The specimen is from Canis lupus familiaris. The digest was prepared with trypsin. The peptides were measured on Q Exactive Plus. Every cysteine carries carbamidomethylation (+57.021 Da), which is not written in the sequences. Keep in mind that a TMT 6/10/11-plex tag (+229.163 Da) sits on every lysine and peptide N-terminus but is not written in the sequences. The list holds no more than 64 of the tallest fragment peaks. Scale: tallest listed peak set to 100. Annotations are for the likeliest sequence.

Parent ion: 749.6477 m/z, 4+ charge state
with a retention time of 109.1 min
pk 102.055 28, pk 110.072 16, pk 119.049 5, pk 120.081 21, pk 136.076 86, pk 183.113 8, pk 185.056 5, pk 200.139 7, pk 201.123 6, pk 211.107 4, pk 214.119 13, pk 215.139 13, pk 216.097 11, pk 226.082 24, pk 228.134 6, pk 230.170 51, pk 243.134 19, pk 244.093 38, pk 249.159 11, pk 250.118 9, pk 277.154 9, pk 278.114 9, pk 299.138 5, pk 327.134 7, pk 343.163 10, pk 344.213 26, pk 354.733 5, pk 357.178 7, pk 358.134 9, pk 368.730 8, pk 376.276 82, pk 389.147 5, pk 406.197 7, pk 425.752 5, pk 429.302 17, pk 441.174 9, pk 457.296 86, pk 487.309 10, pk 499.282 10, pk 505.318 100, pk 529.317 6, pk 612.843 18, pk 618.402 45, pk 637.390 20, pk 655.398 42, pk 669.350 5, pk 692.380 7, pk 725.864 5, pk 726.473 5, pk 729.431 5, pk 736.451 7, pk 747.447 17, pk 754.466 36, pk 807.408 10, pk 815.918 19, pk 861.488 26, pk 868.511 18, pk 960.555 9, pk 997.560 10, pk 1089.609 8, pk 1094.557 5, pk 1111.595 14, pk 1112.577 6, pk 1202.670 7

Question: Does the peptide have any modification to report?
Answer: Negative.

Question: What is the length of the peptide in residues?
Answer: The peptide is 21 residues long.

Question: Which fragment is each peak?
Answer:
376.276  y1
505.318  y2
618.402  y3
747.447  y4
861.488  y5
960.555  y6
1089.609  y7
344.213  b1
457.296  b2
655.398  b4
754.466  b5
868.511  b6
997.560  b7
1111.595  b8
487.309  y2-H2O
729.431  y4-H2O
637.390  b4-H2O
736.451  b5-H2O
1094.557  b8-NH3
429.302  a2
726.473  a5
183.113  internal-TV-H2O
200.139  internal-NL-CO
201.123  internal-TV
214.119  internal-VN
215.139  internal-LE-CO
216.097  internal-NE-CO
226.082  internal-NE-H2O
228.134  internal-NL
243.134  internal-LE
244.093  internal-NE
249.159  internal-YL-CO
250.118  internal-NY-CO
277.154  internal-YL
278.114  internal-NY
299.138  internal-YY-CO
327.134  internal-YY
343.163  internal-VNE
357.178  internal-ENL
358.134  internal-NEN
406.197  internal-YLE
441.174  internal-NYY
102.055  E immonium
136.076  Y immonium
230.170  tag ion

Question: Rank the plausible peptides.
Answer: NIPTVNENLENYYLEVNELEK
Reliability: near certain

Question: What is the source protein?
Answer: Lumican (LUM, A0A8C0SV20), residues 268 to 288.